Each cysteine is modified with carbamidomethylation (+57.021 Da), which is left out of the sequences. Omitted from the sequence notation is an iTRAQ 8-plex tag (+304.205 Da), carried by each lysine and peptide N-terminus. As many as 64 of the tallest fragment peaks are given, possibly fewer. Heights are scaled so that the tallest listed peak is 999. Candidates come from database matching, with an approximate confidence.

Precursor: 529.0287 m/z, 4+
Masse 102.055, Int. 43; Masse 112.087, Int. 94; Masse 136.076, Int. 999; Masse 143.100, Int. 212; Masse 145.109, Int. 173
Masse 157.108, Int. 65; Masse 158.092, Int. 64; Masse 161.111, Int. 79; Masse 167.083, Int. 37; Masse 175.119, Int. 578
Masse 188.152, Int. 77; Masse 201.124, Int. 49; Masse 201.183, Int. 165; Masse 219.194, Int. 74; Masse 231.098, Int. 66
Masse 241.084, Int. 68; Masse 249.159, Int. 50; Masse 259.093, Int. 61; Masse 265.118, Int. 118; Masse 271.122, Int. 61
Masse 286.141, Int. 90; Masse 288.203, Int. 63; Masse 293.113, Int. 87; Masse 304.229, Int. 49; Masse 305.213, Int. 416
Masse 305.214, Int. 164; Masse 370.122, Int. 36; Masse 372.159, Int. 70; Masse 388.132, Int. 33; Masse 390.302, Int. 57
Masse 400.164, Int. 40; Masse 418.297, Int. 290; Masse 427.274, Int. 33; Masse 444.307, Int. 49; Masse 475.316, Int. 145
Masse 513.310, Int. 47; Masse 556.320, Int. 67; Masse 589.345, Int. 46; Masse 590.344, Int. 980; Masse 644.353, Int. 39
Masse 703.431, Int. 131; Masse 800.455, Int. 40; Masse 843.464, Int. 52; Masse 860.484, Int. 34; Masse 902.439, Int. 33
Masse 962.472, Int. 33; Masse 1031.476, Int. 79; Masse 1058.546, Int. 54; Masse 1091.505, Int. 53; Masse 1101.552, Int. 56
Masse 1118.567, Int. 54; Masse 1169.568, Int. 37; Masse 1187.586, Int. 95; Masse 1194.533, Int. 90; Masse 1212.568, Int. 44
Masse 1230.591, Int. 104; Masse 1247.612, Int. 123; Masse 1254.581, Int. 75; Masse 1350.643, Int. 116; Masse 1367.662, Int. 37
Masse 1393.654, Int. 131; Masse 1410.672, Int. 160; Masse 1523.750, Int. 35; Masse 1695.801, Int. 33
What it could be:
* LGDLYEEEMRELRR, 0.99
Modifications: only the fixed ones; Formula: C83[13C]7H149N26[15N]O29S; Theoretical neutral mass: 2112.0940 Da; Mass error: -3.9 ppm; Bond coverage: 9 of 13; Protein's organism: Mus musculus; Neutral mass: 2112.086 Da; Order taken from the database: M9-E11, L12-R13
Annotation: Imm-E 102.055; Imm-R-17 112.087; Imm-Y 136.076; y1-18 157.108; y1-17 158.092; y1 175.119; int. EE-28 231.098; int. EE 259.093; int. YE-28 265.118; int. GDL 286.141; int. YE 293.113; cleaved tag 305.213; int. EEE-18 370.122; int. EEE 388.132; a1 390.302; b1 418.297; y3-17 427.274; y3 444.307; b2 475.316; y4-17 556.320; b3 590.344; b4 703.431; y6-17 843.464; y6 860.484; y8-17 1101.552; y8 1118.567; y9-17 1230.591; y9 1247.612; y10-17 1393.654; y10 1410.672; y11 1523.750; y13 1695.801

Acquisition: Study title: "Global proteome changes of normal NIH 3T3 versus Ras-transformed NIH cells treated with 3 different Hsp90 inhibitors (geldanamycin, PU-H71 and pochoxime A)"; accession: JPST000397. The sample under study is from Mus musculus. Recorded for this sample: material: cultured fibroblast cells; time: 24 h treatment; medium: DMEM with 10% fetal bovine serum; mixed in run: normal NIH-3T3 and Ras-transformed NIH-3T3 cells treated with vehicle (DMSO), geldanamycin, PU-H71 or pochoxime A. The sample was digested using trypsin. Instrument: TripleTOF 5600.